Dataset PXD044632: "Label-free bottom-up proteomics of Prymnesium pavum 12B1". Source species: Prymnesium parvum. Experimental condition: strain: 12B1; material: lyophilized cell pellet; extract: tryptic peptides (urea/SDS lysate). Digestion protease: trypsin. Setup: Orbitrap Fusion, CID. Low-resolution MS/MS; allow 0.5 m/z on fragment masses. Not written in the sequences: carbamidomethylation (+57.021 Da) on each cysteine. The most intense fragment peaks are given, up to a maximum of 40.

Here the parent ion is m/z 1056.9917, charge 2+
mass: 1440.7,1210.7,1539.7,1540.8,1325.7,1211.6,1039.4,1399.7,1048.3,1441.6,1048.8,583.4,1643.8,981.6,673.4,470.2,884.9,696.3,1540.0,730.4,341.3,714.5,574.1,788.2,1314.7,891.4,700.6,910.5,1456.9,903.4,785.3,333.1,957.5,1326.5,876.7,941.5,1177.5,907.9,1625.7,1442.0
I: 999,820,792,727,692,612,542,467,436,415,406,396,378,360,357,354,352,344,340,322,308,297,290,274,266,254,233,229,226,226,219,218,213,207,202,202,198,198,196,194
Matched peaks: {"1440.7": "y14", "1210.7": "y12", "1539.7": "y15", "1325.7": "y13", "1211.6": "y12 M+1", "1399.7": "b14-H2O", "1048.3": "p-H2O²⁺", "1441.6": "y14 M+1", "583.4": "y5", "1643.8": "b16", "981.6": "y9", "673.4": "b6", "470.2": "y4", "696.3": "y6", "574.1": "b5", "788.2": "b7", "891.4": "y17²⁺ or b17²⁺", "910.5": "y8", "903.4": "b8", "333.1": "b3 or y3", "1326.5": "y13 M+1", "1625.7": "b16-H2O"}
Suggested sequence: GCDQIVDDGGDATLLLHEGK
Confidence in the match: confident
Modified residues: only the fixed ones
Calculated monoisotopic mass: 2111.9793 Da
Intensity explained: 63%
Bond coverage: 9 of 19